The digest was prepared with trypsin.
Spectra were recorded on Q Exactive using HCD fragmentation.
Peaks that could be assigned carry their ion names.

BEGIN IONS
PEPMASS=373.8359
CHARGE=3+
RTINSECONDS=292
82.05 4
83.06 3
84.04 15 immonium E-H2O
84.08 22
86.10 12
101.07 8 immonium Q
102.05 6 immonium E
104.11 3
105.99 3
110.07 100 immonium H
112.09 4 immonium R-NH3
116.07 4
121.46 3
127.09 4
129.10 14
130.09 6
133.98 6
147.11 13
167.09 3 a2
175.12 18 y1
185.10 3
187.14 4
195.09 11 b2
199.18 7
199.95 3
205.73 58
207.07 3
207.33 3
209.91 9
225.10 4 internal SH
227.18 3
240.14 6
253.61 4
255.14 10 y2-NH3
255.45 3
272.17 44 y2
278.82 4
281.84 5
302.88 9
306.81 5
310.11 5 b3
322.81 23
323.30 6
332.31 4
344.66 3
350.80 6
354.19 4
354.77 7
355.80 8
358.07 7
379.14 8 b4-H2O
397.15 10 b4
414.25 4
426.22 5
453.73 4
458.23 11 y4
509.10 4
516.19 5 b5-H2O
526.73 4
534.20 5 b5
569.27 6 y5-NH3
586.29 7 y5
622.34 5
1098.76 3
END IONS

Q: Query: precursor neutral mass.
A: 1118.486 Da, where the mass equals 3 times (m/z − 1.00728).

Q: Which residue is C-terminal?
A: It is arginine (R).

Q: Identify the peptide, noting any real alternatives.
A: HGN(+0.98)SHQGEPR (confidence 0.99)

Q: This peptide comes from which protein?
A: Keratin, type I cytoskeletal 10 (KRT10, P13645, Homo sapiens), residues 185 to 194.

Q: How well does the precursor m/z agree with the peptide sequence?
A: Against the calculated m/z of 373.8357, the error is +0.5 ppm.

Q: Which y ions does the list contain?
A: y1, y2, y4 and y5.